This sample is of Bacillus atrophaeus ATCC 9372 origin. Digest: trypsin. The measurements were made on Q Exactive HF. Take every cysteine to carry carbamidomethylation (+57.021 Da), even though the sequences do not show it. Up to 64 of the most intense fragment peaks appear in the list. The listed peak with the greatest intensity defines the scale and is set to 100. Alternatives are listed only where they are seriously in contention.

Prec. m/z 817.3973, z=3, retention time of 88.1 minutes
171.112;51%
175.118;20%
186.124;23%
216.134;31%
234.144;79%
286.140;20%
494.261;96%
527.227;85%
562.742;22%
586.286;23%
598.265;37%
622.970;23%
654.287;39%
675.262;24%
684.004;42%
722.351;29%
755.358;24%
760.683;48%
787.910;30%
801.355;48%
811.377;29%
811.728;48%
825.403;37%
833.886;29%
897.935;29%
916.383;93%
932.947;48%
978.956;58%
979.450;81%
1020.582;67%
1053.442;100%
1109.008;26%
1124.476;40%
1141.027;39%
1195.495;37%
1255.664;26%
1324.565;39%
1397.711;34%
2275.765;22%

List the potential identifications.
{"GLDDGKAKELVEAAHDFCPYSK": "99%"}

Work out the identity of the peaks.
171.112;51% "b2"
175.118;20% "?"
186.124;23% "GK internal"
216.134;31% "y2-H2O"
234.144;79% "y2"
286.140;20% "b3"
494.261;96% "y4"
527.227;85% "y8^2"
562.742;22% "y9^2"
586.286;23% "b6"
598.265;37% "y10^2"
622.970;23% "?"
654.287;39% "y5"
675.262;24% "?"
684.004;42% "?"
722.351;29% "y19^3"
755.358;24% "?"
760.683;48% "?"
787.910;30% "?"
801.355;48% "y6"
811.377;29% "parent-H2O^3"
811.728;48% "parent-NH3^3"
825.403;37% "b16^2"
833.886;29% "?"
897.935;29% "?"
916.383;93% "y7"
932.947;48% "y16^2"
978.956;58% "b18^2"
979.450;81% "b18^2 isotope"
1020.582;67% "?"
1053.442;100% "y8"
1109.008;26% "b20^2"
1124.476;40% "y9"
1141.027;39% "?"
1195.495;37% "?"
1255.664;26% "b12"
1324.565;39% "y11"
1397.711;34% "b14"
2275.765;22% "?"